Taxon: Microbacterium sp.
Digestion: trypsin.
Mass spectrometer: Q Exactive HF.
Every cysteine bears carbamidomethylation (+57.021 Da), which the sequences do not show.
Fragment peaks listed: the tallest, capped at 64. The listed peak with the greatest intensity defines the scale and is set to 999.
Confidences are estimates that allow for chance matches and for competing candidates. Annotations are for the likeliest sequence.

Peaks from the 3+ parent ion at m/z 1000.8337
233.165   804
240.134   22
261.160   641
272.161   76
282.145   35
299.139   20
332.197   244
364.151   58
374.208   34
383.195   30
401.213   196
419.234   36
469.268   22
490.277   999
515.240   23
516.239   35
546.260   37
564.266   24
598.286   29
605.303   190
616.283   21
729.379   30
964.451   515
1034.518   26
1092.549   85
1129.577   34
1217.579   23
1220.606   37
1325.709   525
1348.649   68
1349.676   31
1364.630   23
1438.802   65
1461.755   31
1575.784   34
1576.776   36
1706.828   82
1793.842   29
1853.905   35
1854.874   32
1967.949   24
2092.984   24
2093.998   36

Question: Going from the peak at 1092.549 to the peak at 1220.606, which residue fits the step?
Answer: Peak-to-peak difference 128.057; matches glutamine (Q), residue mass 128.059.

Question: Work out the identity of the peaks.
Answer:
490.28,y4
233.17,a2
261.16,b2
964.45,y8
332.20,b3
401.21,b4-H2O
605.30,y5
1092.55,y9
1706.83,y14
272.16,int LAS
1348.65,y11
1220.61,y10
419.23,b4
1576.78,y13 isotope
1853.91,y15
1129.58,b12-H2O
1575.78,y13
1461.76,y12
1034.52,b11

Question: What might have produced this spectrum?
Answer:
* FLASPTTGSATLFMNLQQKPFDDPAFR, probability 99%

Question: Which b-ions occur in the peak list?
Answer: b2, b3, b4 and b11.

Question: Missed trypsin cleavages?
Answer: No.